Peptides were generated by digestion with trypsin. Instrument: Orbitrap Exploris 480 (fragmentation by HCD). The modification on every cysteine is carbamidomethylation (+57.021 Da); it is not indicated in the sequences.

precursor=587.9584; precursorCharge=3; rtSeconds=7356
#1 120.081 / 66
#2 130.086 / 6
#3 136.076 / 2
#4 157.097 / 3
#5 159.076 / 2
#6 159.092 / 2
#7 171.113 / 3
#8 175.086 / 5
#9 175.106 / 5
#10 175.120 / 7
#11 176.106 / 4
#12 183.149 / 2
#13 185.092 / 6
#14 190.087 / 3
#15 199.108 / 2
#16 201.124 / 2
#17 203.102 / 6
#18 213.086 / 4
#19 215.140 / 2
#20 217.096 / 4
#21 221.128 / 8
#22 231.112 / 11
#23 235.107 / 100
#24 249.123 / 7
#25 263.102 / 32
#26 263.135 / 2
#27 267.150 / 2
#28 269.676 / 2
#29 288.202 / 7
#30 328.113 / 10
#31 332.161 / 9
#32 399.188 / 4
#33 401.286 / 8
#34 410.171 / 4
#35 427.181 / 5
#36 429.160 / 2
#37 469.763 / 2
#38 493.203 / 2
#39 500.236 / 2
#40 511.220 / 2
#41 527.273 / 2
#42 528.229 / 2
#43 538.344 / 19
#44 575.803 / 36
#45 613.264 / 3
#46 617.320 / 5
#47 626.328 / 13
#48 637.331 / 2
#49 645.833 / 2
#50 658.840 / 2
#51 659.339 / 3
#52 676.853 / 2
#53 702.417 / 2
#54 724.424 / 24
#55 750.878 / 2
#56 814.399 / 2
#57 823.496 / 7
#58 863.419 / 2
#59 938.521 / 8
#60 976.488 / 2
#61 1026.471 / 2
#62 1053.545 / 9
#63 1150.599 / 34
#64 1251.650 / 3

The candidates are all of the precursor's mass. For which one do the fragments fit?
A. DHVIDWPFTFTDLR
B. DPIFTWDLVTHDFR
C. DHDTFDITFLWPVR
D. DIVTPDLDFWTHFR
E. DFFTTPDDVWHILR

E (DFFTTPDDVWHILR). The matched b and y ions number 3 for A, 2 for B, 1 for C, 1 for D and 19 for E.

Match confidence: confident
Labelled peaks: 175.120 = y1 | 288.202 = y2 | 401.286 = y3 | 538.344 = y4 | 269.676 = y4^2 | 724.424 = y5 | 823.496 = y6 | 938.521 = y7 | 469.763 = y7^2 | 1053.545 = y8 | 527.273 = y8^2 | 1150.599 = y9 | 575.803 = y9^2 | 1251.650 = y10 | 626.328 = y10^2 | 676.853 = y11^2 | 263.102 = b2 | 410.171 = b3 | 511.220 = b4 | 617.320 = y10-18^2 | 493.203 = b4-18 | 235.107 = a2 | 171.113 = internal TP-28 | 175.106 = internal TT-28 | 185.092 = internal PD-28 | 199.108 = internal TP | 203.102 = internal TT | 213.086 = internal PD | 221.128 = internal FT-28 | 231.112 = internal FT-18 | 249.123 = internal FT | 328.113 = internal PDD | 427.181 = internal PDDV | 429.160 = internal TPDD | 613.264 = internal PDDVW | 120.081 = imm. F | 159.092 = imm. W